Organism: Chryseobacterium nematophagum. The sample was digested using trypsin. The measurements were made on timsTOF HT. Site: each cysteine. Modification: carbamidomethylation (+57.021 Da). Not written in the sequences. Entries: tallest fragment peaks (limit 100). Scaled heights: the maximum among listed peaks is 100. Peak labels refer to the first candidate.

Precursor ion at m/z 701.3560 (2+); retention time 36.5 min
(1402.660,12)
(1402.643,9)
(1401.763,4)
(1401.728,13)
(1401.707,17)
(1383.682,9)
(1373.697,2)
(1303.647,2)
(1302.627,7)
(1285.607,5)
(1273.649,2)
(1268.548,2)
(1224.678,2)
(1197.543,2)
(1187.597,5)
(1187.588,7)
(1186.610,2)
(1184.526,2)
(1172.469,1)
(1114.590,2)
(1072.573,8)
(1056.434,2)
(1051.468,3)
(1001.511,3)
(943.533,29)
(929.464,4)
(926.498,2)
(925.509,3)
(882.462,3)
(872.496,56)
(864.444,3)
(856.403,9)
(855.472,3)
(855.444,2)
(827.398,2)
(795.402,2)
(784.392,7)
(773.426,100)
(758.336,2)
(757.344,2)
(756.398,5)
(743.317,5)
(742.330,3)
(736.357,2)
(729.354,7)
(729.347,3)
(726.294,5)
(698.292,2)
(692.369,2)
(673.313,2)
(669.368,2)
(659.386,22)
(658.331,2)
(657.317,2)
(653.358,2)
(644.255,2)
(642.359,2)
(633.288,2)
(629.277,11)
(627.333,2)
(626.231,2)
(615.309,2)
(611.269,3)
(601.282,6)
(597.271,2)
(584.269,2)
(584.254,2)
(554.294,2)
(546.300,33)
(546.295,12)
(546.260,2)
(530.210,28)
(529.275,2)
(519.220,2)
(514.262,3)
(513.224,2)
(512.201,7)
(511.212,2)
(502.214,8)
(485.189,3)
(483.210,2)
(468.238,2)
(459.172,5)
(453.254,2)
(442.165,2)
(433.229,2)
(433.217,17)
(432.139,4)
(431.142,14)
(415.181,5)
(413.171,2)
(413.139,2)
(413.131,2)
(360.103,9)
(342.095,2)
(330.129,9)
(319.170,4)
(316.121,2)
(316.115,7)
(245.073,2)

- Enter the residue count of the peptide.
  It has 13 residues.

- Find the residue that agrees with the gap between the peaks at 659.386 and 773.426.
  The two peaks differ by 114.040; this matches asparagine (N), residue mass 114.043.

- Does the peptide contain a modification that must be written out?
  No.

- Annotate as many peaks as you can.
  316.115 (int. DEA); 319.170 (y3); 330.129 (b3); 342.095 (int. DDE-H2O); 360.103 (int. DDE); 415.181 (int. DEAV); 431.142 (int. DDEA); 433.217 (y4); 459.172 (b4); 502.214 (a5); 512.201 (b5-H2O); 529.275 (y5-NH3); 530.210 (b5); 546.300 (y5); 601.282 (a6); 611.269 (b6-H2O); 629.277 (b6); 642.359 (y6-NH3); 659.386 (y6); 726.294 (b7-NH3); 743.317 (b7); 756.398 (y7-NH3); 773.426 (y7); 855.472 (y8-NH3); 856.403 (b8); 872.496 (y8); 925.509 (y9-H2O); 926.498 (y9-NH3); 943.533 (y9); 1072.573 (y10); 1187.597 (y11); 1285.607 (y12-NH3); 1302.627 (y12)

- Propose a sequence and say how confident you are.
  - VDDEAVNILNSGR	firm, 99%

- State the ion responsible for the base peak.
  m/z 773.426: y7, the last 7 residues (NILNSGR), charge 1+.

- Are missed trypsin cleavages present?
  The peptide contains none.